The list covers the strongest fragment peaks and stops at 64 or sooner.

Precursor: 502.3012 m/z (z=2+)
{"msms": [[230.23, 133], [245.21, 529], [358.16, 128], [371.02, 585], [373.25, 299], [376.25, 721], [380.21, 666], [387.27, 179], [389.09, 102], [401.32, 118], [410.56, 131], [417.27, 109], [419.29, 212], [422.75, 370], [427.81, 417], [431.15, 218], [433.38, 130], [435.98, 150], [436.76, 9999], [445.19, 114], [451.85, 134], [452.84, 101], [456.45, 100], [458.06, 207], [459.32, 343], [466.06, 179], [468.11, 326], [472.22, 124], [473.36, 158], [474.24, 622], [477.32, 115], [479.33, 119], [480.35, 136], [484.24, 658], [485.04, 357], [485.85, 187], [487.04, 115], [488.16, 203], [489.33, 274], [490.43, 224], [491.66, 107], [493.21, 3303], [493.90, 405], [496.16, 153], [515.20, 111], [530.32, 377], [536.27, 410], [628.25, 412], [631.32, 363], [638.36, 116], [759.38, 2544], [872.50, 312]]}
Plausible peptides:
  [TMT6plex]-QTATQLL (confidence 0.99)
Modifications: a TMT 6/10/11-plex tag on the N-terminus
Calculated monoisotopic mass: 1002.5913 Da
Precursor mass error: -3.4 ppm
Share of listed intensity explained: 30%
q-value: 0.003
Order not shown by the fragments: Q1-T2
Fragment ions: 245.21 is y2; 373.25 is y3; 474.24 is y4; 459.32 is b2; 530.32 is b3; 631.32 is b4; 759.38 is b5; 872.50 is b6; 493.21 is p-18^2+

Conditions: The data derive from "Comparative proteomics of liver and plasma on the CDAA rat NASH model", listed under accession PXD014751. The analysed material came from Rattus norvegicus. Liver homogenised, or plasma depleted of six abundant proteins; SDS denaturation, TCEP/iodoacetamide, acetone precipitation, trypsin/LysC digest, TMT labelling, high-pH reversed-phase fractionation into 8 fractions; nanoLC C18 75 cm, Orbitrap Fusion Lumos SPS-MS3. Sample details: strain: Han Wistar (RjHan:WI); time: 12 weeks on diet; diet: CDAA and CSAA animals mixed in one TMT plex. The proteins were cleaved with trypsin. Instrument: Orbitrap Fusion Lumos (fragmentation by CID). Fragment masses are of low resolution, good to about 0.5 m/z.